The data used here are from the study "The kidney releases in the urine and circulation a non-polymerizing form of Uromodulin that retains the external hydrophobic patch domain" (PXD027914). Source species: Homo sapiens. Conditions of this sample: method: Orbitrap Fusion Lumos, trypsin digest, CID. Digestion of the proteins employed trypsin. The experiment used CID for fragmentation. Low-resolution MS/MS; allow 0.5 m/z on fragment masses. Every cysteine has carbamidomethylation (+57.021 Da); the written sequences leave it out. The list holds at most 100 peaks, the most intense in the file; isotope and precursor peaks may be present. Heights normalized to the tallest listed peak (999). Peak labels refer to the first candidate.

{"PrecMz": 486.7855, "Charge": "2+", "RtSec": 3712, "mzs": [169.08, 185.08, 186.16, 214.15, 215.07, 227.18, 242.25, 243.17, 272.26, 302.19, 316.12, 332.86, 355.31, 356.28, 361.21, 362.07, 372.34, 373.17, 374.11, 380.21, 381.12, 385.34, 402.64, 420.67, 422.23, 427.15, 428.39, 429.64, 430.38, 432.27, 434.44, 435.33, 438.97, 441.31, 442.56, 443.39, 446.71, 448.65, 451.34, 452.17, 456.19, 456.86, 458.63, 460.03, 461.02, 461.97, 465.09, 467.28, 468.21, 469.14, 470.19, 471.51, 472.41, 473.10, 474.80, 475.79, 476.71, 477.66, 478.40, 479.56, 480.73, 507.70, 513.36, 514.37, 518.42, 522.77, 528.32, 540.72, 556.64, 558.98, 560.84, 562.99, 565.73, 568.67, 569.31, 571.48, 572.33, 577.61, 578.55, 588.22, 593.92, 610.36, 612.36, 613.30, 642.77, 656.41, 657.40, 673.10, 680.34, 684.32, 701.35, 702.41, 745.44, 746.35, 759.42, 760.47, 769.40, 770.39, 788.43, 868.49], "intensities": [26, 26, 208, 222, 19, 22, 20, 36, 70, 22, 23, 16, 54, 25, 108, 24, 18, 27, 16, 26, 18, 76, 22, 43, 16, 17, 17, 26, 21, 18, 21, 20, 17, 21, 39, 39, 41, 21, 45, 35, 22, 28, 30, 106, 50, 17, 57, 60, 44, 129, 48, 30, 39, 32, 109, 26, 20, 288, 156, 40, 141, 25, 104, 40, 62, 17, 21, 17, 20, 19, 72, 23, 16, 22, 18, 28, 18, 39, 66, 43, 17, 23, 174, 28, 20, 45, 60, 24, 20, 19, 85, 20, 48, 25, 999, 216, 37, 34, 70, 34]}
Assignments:
y6+ 759.42
precursor-H2O++ 477.66
b2+ 214.15
y6+ M+1 760.47
a2+ 186.16
y5+ 612.36
b3+ 361.21
y4+ 513.36
b6+ 701.35
y3+ 385.34
y2+ 272.26
y4+ M+1 514.37
y5+ M+1 613.30
b3+ M+1 362.07
b6+ M+1 702.41
Best hit: NVFVQLPR - near certain
Modified residues: none; Elemental formula: C45H73N13O11; Error: +1.2 ppm; Backbone bonds with an ion: 5 of 7; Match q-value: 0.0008; Taxon: Homo sapiens; Neutral mass: 971.556 Da; Peptide ends: one end was not made by the enzyme; Residues whose order the peaks leave open: N1-V2, P7-R8